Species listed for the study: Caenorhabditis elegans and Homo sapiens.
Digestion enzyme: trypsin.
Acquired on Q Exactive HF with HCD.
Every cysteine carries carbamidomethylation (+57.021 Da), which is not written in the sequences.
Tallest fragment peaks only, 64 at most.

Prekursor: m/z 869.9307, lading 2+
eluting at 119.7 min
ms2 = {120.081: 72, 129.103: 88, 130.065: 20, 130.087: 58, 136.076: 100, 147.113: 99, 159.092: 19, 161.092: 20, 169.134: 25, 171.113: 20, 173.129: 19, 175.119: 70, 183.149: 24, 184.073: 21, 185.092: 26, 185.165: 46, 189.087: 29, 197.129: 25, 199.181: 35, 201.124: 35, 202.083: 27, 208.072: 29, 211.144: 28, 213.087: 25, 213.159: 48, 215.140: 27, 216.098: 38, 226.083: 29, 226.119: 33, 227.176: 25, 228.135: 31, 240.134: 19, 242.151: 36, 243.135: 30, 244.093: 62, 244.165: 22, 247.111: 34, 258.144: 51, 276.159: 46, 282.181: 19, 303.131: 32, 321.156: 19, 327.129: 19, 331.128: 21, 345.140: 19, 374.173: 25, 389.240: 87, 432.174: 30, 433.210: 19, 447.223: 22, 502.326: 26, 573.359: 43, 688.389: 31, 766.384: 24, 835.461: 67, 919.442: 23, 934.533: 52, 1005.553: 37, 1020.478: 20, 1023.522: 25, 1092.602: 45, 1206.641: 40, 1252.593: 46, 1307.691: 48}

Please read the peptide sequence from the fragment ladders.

The 2+ precursor at m/z 869.9307 corresponds to a neutral mass of 1737.847 Da.

The y-ion series, read from the C-terminus, with a start of 19.018 (water plus a proton):
y1 147.113: +128.095 = K
y2 276.159: +129.046 = E
y3 389.240: +113.081 = L/I
y4 502.326: +113.086 = L/I
y5 573.359: +71.033 = A
y6 688.389: +115.030 = D
y7 835.461: +147.072 = F
y8 934.533: +99.072 = V
y9 1005.553: +71.020 = A
y10 1092.602: +87.049 = S
y11 1206.641: +114.039 = N
y12 1307.691: +101.050 = T
Interval from the last y ion to the full peptide (MH+): 431.16 = an unresolved gap

b-ion ladder, read starting at the N-terminus, from a single proton (1.007):
b2 189.087: +188.080 = a gap, perhaps G + M, or S + T
b3 303.131: +114.044 = N
b4 432.174: +129.043 = E

From these steps alone: [188.080]NETNSAVFDALLEK. Each L may be isoleucine.

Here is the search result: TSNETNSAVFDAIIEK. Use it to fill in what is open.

Gap 188.080 -> TS (188.080)
Calculated mass 1737.842 Da; observed 1737.847 Da.

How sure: 99%
Peak annotations: y1 = 147.113, y1-H2O = 129.103, y3 = 389.240, immonium F = 120.081, y7 = 835.461, y1-NH3 = 130.087, y8 = 934.533, y2-H2O = 258.144, y12 = 1307.691, y2 = 276.159, y10 = 1092.602, y5 = 573.359, y11 = 1206.641, y9 = 1005.553, b3 = 303.131, y6 = 688.389, b4 = 432.174, b2 = 189.087, y4 = 502.326, internal FDAI = 447.223, internal SNE = 331.128, a2 = 161.092, internal NET-H2O = 327.129, internal AVFD = 433.210, internal NET = 345.140